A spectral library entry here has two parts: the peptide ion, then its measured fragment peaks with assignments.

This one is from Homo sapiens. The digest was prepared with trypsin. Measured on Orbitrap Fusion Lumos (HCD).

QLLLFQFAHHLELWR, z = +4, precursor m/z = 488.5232
160.46 : 0.05; 175.12 : 0.08 "y1"; 178.20 : 0.06; 178.21 : 1.00; 191.12 : 0.09; 197.13 : 0.08
199.18 : 0.44; 227.17 : 0.10; 232.14 : 0.14; 276.13 : 0.06; 281.96 : 0.06; 337.22 : 0.09 "b3-H2O"
419.00 : 0.18; 450.31 : 0.16 "b4-H2O"; 476.22 : 0.09; 495.77 : 0.13 "y7²⁺"; 544.78 : 0.10; 552.29 : 0.07
589.29 : 0.09; 597.37 : 0.08 "b5-H2O"; 603.32 : 0.08 "y4"; 604.82 : 0.16 "y9²⁺"; 618.31 : 0.12; 660.35 : 0.17 "y10-NH3²⁺"
660.84 : 0.14; 716.41 : 0.18 "y5"; 717.36 : 0.15; 725.36 : 0.11; 742.39 : 0.08 "y11²⁺"; 742.88 : 0.12 "y11²⁺ isotope"
853.47 : 0.22 "y6"; 1017.51 : 0.10
Estimated probability: 99%

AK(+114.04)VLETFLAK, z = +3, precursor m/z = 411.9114
115.05 : 0.06; 115.09 : 0.10; 120.07 : 0.06; 120.08 : 1.00 "imm F"; 129.10 : 0.56 "y1-H2O"; 130.09 : 0.18 "y1-NH3"
131.12 : 0.06; 133.09 : 0.12; 136.08 : 0.08; 141.10 : 0.19; 143.12 : 0.05; 147.11 : 0.42 "y1"
151.10 : 0.15; 173.13 : 0.17; 175.10 : 0.08; 175.12 : 0.11; 178.20 : 0.15; 178.22 : 0.71
182.36 : 0.05; 185.16 : 0.19; 186.12 : 0.06; 191.12 : 0.14; 199.14 : 0.07; 200.14 : 0.18 "y2-H2O"
201.12 : 0.16 "y2-NH3"; 213.09 : 0.10; 213.16 : 0.08; 214.12 : 0.08; 215.14 : 0.13; 218.15 : 0.60 "y2"
219.11 : 0.06; 221.13 : 0.24; 221.16 : 0.07; 232.14 : 0.17; 233.16 : 0.12; 243.14 : 0.11
249.12 : 0.21; 250.15 : 0.10; 253.13 : 0.08; 254.15 : 0.10; 257.16 : 0.06; 261.16 : 0.09
267.18 : 0.06; 271.14 : 0.44; 293.08 : 0.06; 297.16 : 0.08 "b2-NH3"; 313.19 : 0.08; 314.18 : 0.35 "b2"
331.23 : 0.52 "y3"; 342.14 : 0.10; 342.21 : 0.25; 347.17 : 0.09; 352.20 : 0.09; 360.16 : 0.14 "ETF-H2O internal"
362.21 : 0.08 "TFL internal"; 367.20 : 0.09; 370.21 : 0.23; 378.17 : 0.09 "ETF internal"; 382.24 : 0.07; 394.28 : 0.06
418.17 : 0.06; 445.25 : 0.08; 455.30 : 0.09 "K(+114.04)VL internal"; 458.20 : 0.08; 476.21 : 0.16; 478.30 : 0.33 "y4"
483.29 : 0.09; 513.34 : 0.11; 526.33 : 0.14 "b4"; 579.35 : 0.29 "y5"; 589.30 : 0.13; 690.38 : 0.22 "y6-H2O"
700.33 : 0.09; 708.39 : 0.36 "y6"; 717.34 : 0.09; 821.48 : 0.19 "y7"; 867.06 : 0.07
Estimated probability: 99%